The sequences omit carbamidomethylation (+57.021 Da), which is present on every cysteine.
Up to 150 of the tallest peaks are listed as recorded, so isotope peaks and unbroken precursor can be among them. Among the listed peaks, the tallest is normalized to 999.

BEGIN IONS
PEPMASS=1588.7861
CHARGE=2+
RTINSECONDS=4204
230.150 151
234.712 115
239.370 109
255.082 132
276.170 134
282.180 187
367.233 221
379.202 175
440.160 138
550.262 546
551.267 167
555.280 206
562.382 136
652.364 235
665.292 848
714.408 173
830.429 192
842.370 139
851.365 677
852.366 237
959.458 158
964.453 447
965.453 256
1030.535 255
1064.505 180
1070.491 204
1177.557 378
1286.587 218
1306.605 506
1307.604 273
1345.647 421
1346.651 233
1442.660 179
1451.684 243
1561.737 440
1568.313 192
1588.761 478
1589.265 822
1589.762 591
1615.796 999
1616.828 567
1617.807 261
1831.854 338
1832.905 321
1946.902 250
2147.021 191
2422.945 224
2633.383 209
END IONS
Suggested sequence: FKPLAGTDEASLDSEPLVENVLWN(+0.98)GNMTK (0.90)
Mods: deamidation on N24
Chemical formula: C140H218N34O48S
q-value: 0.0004
Protein match: Coilin (COIL, Q8RWK8)
Taxon: Arabidopsis thaliana
Interpreted peaks:
mz,ion
230.150,y2-H2O
276.170,b2
282.180,int. PLA
379.202,y3
550.262,y5
551.267,y5 M+1
652.364,int. PLVENV
665.292,y6
830.429,b8
851.365,y7
852.366,y7 M+1
964.453,y8
965.453,y8 M+1
1030.535,b10
1177.557,y10
1306.605,y11
1307.604,y11 M+1
1345.647,b13
1346.651,b13 M+1
1442.660,y27-NH3++
1561.737,b15
1588.761,p++
1589.265,p++ M+1
1589.762,p++ M+2
1615.796,y14
1831.854,y16
1946.902,y17
2147.021,y19

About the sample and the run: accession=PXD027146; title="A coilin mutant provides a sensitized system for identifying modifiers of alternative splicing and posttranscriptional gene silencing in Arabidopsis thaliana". The sample under study is from Arabidopsis thaliana. Sample conditions: strain: Col-0; material: seedlings; time: 2 weeks old. Peptides were generated by digestion with trypsin. Instrument: Q Exactive (fragmentation by HCD).